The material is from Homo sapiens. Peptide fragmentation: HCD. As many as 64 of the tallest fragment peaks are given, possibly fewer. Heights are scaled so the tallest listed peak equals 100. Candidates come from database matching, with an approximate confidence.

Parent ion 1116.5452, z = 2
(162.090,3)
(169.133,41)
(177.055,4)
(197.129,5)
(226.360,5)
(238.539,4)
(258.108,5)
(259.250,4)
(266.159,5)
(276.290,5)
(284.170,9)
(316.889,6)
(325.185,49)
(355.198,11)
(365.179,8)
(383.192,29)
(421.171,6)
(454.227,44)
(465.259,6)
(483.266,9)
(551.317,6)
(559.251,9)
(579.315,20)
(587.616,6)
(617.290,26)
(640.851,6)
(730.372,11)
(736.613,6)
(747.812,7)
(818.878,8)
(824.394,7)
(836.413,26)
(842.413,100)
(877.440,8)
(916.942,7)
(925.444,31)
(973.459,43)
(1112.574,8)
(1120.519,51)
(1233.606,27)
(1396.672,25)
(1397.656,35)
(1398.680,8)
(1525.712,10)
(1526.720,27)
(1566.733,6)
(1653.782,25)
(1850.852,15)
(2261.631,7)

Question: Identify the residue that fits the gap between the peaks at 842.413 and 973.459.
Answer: The gap comes to 131.046. The residue that fits is methionine (M), residue mass 131.040.

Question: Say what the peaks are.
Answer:
284.170 y2 +HK
483.266 y4 +QA
842.413 y7 +PFD
973.459 y8 +M
1120.519 y9 +F
1233.606 y10 +L
1396.672 y11 +Y
1525.712 y12 +E
1653.782 y13 +Q
925.444 y15++ +PV
383.192 b4
579.315 b6 +PV
836.413 b8 +QE
1112.574 b10 +YL
266.159 y2-H2O
465.259 y4-H2O
824.394 y7-H2O
818.878 y13-NH3++
916.942 y15-NH3++
365.179 b4-H2O
355.198 a4
551.317 a6
169.133 internal PV-CO
197.129 internal PV
258.108 internal QE
325.185 internal PVQ
421.171 internal QEY
454.227 internal PVQE
559.251 internal PFDQA
617.290 internal PVQEY
730.372 internal PVQEYL

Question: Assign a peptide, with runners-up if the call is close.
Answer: [Gln->pyro-Glu]-QASLPVQEYLFMPFDQAHK
Probability correct: 0.99
Also possible: none

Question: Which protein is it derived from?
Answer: THO complex subunit 5 (THOC5, Q13769), residues 238 to 256.

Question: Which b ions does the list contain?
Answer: b4, b6, b8 and b10.